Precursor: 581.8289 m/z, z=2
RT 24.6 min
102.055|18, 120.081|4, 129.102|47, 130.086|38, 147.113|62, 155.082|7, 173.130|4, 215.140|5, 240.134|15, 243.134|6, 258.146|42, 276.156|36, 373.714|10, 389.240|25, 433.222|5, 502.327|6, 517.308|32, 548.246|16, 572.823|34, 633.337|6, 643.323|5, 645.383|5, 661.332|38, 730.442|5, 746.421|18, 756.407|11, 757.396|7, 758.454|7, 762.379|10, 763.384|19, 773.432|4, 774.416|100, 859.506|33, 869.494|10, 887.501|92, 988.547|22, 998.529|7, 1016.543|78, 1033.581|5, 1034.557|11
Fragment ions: 147.113 = y_1, 276.156 = y_2, 389.240 = y_3, 502.327 = y_4, 730.442 = y_6, 517.308 = y_8²⁺, 433.222 = b_3, 548.246 = b_4, 661.332 = b_5, 774.416 = b_6, 887.501 = b_7, 1016.543 = b_8, 129.102 = y_1-H2O, 130.086 = y_1-NH3, 258.146 = y_2-H2O, 643.323 = b_5-H2O, 756.407 = b_6-H2O, 757.396 = b_6-NH3, 869.494 = b_7-H2O, 998.529 = b_8-H2O, 102.055 = a_1, 633.337 = a_5, 746.421 = a_6, 859.506 = a_7, 988.547 = a_8, 572.823 = precursor-H2O²⁺, 215.140 = internal LE-CO, 243.134 = internal LE, 120.081 = imm. F
First choice: EFRDIILEK, probability 0.99
Calculated mass: 1161.6394 Da
Precursor error: +3.3 ppm
Share of listed intensity explained: 89%
Bond coverage: 7 of 8
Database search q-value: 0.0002
Stretches of unproven order: F2-R3

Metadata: Organisms in this study: Nitratidesulfovibrio vulgaris str. Hildenborough and Methanococcus maripaludis S2. Sample details: treatment: monoculture; material: whole cells; medium: CCMA medium, anaerobic, 37 °C; time: stationary phase. The enzyme used for digestion was trypsin. Instrument: Orbitrap Exploris 480, HCD.